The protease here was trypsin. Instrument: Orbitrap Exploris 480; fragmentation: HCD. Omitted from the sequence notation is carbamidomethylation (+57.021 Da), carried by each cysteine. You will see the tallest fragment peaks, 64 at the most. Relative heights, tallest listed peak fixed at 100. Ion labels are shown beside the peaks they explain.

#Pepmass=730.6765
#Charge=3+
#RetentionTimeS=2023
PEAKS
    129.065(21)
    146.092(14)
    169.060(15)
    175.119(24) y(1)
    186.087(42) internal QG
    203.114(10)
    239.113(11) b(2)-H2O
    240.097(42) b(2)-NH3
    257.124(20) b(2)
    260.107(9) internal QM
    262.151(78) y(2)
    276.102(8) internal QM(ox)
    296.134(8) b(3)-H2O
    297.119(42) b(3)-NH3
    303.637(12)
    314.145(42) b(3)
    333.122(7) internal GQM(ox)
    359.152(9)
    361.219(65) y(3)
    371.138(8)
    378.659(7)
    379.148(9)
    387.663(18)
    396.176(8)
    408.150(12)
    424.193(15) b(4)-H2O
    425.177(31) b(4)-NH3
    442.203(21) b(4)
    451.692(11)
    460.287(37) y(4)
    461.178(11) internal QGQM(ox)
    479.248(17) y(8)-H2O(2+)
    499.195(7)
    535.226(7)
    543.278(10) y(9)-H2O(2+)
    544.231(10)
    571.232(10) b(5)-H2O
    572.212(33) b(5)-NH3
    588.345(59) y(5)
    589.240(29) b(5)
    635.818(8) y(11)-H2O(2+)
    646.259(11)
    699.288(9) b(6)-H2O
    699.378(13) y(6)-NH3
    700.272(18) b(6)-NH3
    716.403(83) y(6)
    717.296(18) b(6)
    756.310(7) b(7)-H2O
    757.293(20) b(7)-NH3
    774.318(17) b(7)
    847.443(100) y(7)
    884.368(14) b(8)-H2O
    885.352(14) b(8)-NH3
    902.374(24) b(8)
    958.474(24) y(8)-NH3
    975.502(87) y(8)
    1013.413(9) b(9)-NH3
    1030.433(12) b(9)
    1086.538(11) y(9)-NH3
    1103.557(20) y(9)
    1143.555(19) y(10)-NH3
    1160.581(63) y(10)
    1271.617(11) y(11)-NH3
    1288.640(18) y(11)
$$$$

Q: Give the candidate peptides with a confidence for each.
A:
1. QQGQM(ox)QGQQGQQMQQVVSR | 0.99

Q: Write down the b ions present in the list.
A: b2, b3, b4, b5, b6, b7, b8 and b9.

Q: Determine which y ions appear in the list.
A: y1, y2, y3, y4, y5, y6, y7, y8, y9, y10 and y11.

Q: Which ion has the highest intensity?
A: m/z 847.443 = y(7); the last 7 residues (MQQVVSR), charge 1+.